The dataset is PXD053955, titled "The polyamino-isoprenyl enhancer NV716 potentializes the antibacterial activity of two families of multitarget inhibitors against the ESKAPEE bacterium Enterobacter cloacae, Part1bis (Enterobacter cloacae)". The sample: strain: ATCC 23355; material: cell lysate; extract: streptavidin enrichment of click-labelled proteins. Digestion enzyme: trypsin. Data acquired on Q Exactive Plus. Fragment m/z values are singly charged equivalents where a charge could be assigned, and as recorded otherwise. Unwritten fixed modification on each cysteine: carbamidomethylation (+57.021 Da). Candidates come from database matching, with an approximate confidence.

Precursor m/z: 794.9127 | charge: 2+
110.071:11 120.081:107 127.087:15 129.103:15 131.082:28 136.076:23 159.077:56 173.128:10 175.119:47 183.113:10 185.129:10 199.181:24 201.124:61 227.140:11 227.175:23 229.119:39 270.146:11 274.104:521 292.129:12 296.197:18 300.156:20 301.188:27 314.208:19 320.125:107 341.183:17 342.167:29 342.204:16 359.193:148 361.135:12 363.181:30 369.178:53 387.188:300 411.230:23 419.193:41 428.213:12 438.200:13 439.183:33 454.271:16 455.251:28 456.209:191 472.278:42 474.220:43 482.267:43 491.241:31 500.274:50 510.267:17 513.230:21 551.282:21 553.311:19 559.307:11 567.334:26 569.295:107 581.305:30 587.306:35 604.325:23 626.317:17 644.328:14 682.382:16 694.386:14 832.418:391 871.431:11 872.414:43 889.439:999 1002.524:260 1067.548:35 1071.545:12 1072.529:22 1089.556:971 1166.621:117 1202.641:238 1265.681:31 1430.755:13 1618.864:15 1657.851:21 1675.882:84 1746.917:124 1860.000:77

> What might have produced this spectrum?
1. SADLISIGPMLQGMR (99%)

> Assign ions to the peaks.
  889.439 y8
  1089.556 y10
  274.104 b3
  832.418 y7
  387.188 b4
  1002.524 y9
  1202.641 y11
  359.193 a4
  569.295 b6-H2O
  201.124 internal IS
  159.077 b2
  369.178 b4-H2O
  500.274 b5
  175.119 y1
  482.267 b5-H2O
  872.414 y8-NH3
  472.278 a5
  229.119 internal DL
  587.306 b6
  491.241 y4
  363.181 y3
  131.082 a2
  199.181 internal LI-CO
  604.325 y5
  227.175 internal LI
  1072.529 y10-NH3
  300.156 internal ADL
  314.208 internal LIS
  296.197 internal LIS-H2O
  342.204 internal DLI
  682.382 b7-H2O
  1430.755 y13
  1071.545 y10-H2O
  559.307 a6
  173.128 internal IS-CO
  183.113 internal IS-H2O

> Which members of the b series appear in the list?
b2, b3, b4, b5 and b6.